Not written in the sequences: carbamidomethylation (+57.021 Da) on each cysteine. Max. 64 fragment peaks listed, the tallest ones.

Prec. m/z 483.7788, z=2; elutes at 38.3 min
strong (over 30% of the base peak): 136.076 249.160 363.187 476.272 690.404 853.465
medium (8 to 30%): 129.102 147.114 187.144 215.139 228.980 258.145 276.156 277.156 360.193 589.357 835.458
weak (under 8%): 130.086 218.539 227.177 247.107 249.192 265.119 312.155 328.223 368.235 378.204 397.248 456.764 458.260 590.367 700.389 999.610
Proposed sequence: IYTILSEK, near certain
Modifications: none
Molecular formula: C45H75N9O14
Calculated mass: 965.5433 Da
Matched intensity: 92%
Cleavages seen: 7 of 7
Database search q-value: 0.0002
Precursor neutral mass: 965.543 Da
Peak assignments:
136.076,imm(Y)
690.404,y6
249.160,a2
363.187,y3
476.272,y4
853.465,y7
215.139,internal-TI
835.458,y7-18
277.156,b2
360.193,b3-18
589.357,y5
187.144,internal-TI-28
276.156,y2
147.114,y1
129.102,y1-18
258.145,y2-18
378.204,b3
328.223,internal-TIL
130.086,y1-17
265.119,internal-YT
247.107,internal-YT-18
458.260,y4-18
227.177,internal-IL

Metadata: Sample conditions: organism: Metallosphaera javensis; material: whole cells; treatment: none (host monoculture). Protease used: trypsin. Recorded with HCD fragmentation (instrument: Orbitrap Exploris 480).